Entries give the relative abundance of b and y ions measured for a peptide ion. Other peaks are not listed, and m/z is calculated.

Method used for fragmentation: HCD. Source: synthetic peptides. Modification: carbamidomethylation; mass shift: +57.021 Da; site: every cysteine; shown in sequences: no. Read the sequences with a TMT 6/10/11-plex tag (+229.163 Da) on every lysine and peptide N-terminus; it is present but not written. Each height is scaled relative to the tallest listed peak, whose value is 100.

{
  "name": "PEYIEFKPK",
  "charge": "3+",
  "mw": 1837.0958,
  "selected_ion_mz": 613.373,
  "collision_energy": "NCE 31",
  "peaks": [[376.276,8,"y1"],[415.797,13,"y3 2+"],[456.266,25,"b2"],[473.328,94,"y2"],[489.331,75,"y4 2+"],[553.852,15,"y5 2+"],[610.394,15,"y6 2+"],[619.329,14,"b3"],[683.395,100,"b7 2+"],[691.926,49,"y7 2+"],[732.413,17,"b4"],[756.447,12,"y8 2+"],[830.586,8,"y3"],[861.456,38,"b5"],[977.655,6,"y4"],[1008.524,7,"b6"],[1106.697,7,"y5"],[1219.781,4,"y6"],[1365.782,4,"b7"]]
}

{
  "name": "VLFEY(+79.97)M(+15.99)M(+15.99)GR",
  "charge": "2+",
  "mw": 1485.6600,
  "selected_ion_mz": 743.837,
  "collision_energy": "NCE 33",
  "peaks": [[175.119,21,"y1"],[232.140,29,"y2"],[329.239,100,"b1"],[379.176,5,"y3"],[442.323,57,"b2"],[589.391,23,"b3"],[718.434,44,"b4"],[769.241,4,"y5"],[961.463,19,"b5"],[1045.352,7,"y7"],[1108.499,5,"b6"],[1158.436,8,"y8"],[1312.556,3,"b8"]]
}

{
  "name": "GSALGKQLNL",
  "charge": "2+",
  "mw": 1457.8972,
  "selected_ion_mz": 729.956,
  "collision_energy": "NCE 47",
  "peaks": [[132.102,1,"y1"],[246.145,3,"y2"],[287.192,34,"b1"],[374.224,74,"b2"],[445.261,100,"b3"],[486.816,25,"b6 2+"],[543.348,10,"y8 2+"],[550.845,19,"b7 2+"],[558.345,43,"b4"],[607.387,3,"b8 2+"],[615.366,30,"b5"],[664.409,4,"b9 2+"],[844.545,3,"y5"],[901.567,6,"y6"],[1014.651,2,"y7"]]
}

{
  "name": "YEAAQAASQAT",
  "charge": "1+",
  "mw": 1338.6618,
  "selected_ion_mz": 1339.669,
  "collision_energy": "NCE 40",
  "peaks": [[393.234,47,"b1"],[522.276,100,"b2"],[593.313,63,"b3"],[664.350,40,"b4"],[792.409,32,"b5"],[863.446,11,"b6"],[934.483,3,"b7"]]
}

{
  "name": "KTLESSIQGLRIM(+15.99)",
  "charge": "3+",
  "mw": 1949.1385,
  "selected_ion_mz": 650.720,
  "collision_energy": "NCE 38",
  "peaks": [[166.053,36,"y1"],[279.137,20,"y2"],[294.218,24,"b1 2+"],[344.742,40,"b2 2+"],[401.284,40,"b3 2+"],[465.805,80,"b4 2+"],[509.321,36,"b5 2+"],[552.837,100,"b6 2+"],[587.428,4,"b1"],[605.344,20,"y5"],[609.379,44,"b7 2+"],[673.408,56,"b8 2+"],[701.919,60,"b9 2+"],[733.403,16,"y6"],[758.461,28,"b10 2+"],[846.487,4,"y7"],[933.519,4,"y8"],[1020.551,4,"y9"],[1104.667,8,"b6"],[1149.593,4,"y10"],[1217.751,4,"b7"]]
}

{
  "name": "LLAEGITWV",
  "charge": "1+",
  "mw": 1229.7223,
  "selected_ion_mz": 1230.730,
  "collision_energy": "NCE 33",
  "peaks": [[304.166,3,"y2"],[343.254,46,"b1"],[405.213,2,"y3"],[456.338,53,"b2"],[527.375,46,"b3"],[656.418,59,"b4"],[713.440,100,"b5"],[826.524,70,"b6"],[927.571,55,"b7"],[1113.651,6,"b8"]]
}